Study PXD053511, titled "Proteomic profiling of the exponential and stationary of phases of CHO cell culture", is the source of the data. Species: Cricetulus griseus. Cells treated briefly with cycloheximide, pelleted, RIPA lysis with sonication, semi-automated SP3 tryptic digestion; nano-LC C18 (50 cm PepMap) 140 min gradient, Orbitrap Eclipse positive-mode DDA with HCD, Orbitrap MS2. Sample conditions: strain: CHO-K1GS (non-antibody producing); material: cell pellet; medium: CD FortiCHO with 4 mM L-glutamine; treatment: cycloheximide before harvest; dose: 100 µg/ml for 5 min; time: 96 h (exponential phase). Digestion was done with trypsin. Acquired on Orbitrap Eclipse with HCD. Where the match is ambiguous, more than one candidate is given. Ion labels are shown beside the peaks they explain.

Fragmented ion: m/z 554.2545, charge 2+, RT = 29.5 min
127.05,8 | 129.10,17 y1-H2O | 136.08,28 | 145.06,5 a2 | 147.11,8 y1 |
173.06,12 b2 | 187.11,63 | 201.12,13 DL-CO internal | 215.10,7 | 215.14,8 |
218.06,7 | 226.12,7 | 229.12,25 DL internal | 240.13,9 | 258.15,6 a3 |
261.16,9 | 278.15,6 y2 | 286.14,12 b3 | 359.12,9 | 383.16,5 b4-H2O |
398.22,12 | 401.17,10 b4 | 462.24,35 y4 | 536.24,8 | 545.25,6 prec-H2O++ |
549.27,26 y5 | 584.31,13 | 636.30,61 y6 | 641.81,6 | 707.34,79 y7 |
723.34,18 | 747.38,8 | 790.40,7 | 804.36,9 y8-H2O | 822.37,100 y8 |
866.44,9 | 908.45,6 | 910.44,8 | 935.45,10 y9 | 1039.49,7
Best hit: GDLDASSPSMK
Match confidence: confident
PTMs: none
Mass error: +2.8 ppm
Share of listed intensity explained: 63%
Bond coverage: 8 of 10
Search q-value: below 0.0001
Neutral mass: 1106.494 Da
Residues the ladder does not order: G1-D2, P8-S9